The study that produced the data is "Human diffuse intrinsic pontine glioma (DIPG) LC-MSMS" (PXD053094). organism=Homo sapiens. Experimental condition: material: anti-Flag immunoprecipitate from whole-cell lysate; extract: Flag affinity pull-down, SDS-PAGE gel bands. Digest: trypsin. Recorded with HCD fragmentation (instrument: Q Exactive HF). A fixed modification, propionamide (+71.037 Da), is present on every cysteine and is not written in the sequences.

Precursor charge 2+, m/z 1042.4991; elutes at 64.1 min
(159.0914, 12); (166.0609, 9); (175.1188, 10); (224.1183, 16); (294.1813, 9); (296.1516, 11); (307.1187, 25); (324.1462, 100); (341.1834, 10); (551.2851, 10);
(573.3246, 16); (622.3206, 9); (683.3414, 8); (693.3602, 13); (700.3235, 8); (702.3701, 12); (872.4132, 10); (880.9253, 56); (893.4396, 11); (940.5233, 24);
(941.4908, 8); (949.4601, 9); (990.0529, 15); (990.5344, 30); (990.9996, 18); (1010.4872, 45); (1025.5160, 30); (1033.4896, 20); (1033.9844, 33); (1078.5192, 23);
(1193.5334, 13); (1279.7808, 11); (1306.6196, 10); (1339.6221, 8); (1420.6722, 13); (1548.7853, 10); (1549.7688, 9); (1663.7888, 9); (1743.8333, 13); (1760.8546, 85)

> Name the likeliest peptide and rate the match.
1. WHPDKNLDNAAEAAEQFK	99%

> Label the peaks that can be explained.
159.09,imm(W)
294.18,y2
296.15,a2
324.15,b2
341.18,int. PDK
551.29,y4
622.32,y5
683.34,int. PDKNLD
693.36,y6
872.41,y16-NH3^2
880.93,y16^2
893.44,y8
949.46,y17^2
1033.49,precursor-H2O^2
1033.98,precursor-NH3^2
1078.52,y10
1193.53,y11
1306.62,y12
1420.67,y13
1548.79,y14
1663.79,y15
1743.83,y16-NH3
1760.85,y16

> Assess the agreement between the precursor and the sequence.
Using the theoretical m/z of 1042.4952, one obtains an error of +3.7 ppm.